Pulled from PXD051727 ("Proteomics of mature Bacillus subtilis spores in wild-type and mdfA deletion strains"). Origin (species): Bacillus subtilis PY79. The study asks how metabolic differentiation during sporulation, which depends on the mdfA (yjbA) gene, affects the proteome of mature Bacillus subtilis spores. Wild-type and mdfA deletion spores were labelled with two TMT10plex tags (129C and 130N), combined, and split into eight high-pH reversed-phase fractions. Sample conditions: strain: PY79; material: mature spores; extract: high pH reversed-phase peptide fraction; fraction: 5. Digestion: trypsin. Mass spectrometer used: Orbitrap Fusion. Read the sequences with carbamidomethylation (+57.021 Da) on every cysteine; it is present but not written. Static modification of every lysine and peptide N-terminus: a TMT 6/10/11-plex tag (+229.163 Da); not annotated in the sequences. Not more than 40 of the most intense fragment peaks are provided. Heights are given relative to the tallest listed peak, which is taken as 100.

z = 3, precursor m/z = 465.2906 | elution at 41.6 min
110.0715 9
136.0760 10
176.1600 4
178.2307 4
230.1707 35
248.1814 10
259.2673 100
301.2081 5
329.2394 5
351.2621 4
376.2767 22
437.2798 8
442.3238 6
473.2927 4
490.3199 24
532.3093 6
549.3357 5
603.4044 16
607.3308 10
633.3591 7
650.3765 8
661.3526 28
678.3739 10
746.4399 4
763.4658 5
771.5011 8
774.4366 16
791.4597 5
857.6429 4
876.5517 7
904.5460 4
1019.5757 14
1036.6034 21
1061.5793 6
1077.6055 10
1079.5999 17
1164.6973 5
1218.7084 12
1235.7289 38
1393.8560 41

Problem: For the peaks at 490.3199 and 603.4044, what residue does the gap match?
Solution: Between the peaks lies a gap of 113.0845, matching leucine or isoleucine (L/I), for which the residue mass is 113.0841.

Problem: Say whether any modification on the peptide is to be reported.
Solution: No, nothing to report.

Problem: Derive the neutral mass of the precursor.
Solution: Neutral mass = 3 × (m/z − 1.00728) = 1392.850 Da.

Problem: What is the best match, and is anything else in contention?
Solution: YRELINK
Confidence: 0.99

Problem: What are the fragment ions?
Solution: Imm-Y = 136.0760; intact tag = 230.1707; y1 = 376.2767; y2-NH3 = 473.2927; y2 = 490.3199; b2-NH3 = 532.3093; b2 = 549.3357; y3 = 603.4044; b3-NH3 = 661.3526; b3 = 678.3739; a4 = 763.4658; b4-NH3 = 774.4366; b4 = 791.4597; a5 = 876.5517; b5 = 904.5460; prec = 1393.8560

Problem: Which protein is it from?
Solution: Small ribosomal subunit protein uS15 (rpsO, P21473), residues 78 to 84.